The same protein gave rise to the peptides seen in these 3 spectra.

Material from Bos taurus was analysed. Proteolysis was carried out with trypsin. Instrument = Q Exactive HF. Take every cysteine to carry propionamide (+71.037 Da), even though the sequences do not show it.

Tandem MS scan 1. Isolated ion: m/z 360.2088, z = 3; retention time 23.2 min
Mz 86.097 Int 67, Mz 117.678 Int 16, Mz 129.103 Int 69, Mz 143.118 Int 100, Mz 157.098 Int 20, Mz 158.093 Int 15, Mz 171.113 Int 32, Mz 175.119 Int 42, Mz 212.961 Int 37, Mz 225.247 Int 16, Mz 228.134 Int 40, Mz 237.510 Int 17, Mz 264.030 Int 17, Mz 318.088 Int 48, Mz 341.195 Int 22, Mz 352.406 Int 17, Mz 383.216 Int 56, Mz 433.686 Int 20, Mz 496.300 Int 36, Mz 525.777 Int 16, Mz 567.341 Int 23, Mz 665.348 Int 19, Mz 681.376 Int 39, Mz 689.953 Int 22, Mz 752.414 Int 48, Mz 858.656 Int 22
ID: VAGVANALAHR
Estimated confidence: 99%
Ion assignments: 143.118 a2 | 129.103 internal GV-28 | 86.097 immonium L/I | 383.216 y3 | 752.414 y7 | 175.119 y1 | 228.134 b3 | 681.376 y6 | 496.300 y4 | 171.113 b2 | 567.341 y5 | 341.195 y6^2 | 157.098 internal GV | 158.093 y1-17

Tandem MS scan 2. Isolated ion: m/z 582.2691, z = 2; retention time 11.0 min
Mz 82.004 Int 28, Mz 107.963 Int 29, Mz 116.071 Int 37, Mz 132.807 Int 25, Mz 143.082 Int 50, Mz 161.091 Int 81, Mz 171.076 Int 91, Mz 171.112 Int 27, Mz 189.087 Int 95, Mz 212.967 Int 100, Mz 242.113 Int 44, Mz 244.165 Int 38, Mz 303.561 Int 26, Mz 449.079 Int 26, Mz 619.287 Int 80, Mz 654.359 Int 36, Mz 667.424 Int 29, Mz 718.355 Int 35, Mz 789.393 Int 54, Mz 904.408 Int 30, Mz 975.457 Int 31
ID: STADAVM(+15.99)NNPK
Estimated confidence: 99%
Ion assignments: 189.087 b2 | 171.076 b2-18 | 161.091 a2 | 619.287 y5 | 789.393 y7 | 242.113 b3-18 | 244.165 y2 | 654.359 y6-64 | 718.355 y6 | 975.457 y9 | 171.112 internal AV

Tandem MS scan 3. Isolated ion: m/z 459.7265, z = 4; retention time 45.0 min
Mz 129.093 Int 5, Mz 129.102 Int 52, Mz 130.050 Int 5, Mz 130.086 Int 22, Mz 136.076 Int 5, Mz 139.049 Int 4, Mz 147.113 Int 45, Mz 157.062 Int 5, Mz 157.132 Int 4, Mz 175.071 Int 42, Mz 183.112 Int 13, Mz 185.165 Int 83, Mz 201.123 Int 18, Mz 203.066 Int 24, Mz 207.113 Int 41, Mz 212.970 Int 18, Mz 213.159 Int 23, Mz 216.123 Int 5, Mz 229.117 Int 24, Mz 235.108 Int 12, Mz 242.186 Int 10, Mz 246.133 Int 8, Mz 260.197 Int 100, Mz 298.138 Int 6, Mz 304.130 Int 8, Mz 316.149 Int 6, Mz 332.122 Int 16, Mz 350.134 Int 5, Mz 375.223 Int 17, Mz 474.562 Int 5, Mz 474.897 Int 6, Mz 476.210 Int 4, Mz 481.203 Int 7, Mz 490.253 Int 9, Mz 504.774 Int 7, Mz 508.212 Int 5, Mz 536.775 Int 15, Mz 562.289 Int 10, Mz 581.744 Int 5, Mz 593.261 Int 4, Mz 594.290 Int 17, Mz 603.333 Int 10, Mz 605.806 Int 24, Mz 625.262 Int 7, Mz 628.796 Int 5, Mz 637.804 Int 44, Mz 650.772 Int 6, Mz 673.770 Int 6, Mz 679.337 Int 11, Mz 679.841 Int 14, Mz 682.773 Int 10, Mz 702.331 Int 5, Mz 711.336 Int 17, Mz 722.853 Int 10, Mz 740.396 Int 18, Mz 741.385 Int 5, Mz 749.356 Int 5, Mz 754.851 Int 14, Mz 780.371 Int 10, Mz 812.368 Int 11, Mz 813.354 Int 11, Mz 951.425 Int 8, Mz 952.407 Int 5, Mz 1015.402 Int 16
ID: VLDSFSN(+0.98)GM(+15.99)KHLDDLK
Estimated confidence: 99%
Ion assignments: 260.197 y2 | 185.165 a2 | 129.102 y1-18 | 147.113 y1 | 637.804 y11^2 | 175.071 internal DS-28 | 207.113 internal SF-28 | 203.066 internal DS | 229.117 internal LD | 605.806 y11-64^2 | 213.159 b2 | 130.086 y1-17 | 740.396 y6 | 201.123 internal LD-28 | 711.336 y12^2 | 594.290 y10^2 | 375.223 y3 | 332.122 internal DSF-18 | 536.775 y9^2 | 754.851 y13^2 | 679.841 y12-64^2+i | 235.108 internal SF | 812.368 y14^2 | 679.337 y12-64^2 | 242.186 y2-18 | 603.333 y5 | 780.371 y14-64^2 | 562.289 b5 | 722.853 y13-64^2 | 490.253 y4 | 481.203 internal HLDD | 504.774 y9-64^2 | 298.138 internal LDS-18 | 316.149 internal LDS | 474.897 y12^3+i | 628.796 y11-18^2 | 474.562 y12^3 | 350.134 internal DSF | 702.331 y12-18^2

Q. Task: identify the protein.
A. Hemoglobin subunit beta (HBB, P02070).

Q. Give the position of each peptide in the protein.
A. STADAVMNNPK (48-58), VLDSFSNGMKHLDDLK (66-81), VAGVANALAHR (133-143).

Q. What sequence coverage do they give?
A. 38 of 145 amino acid residues (26%).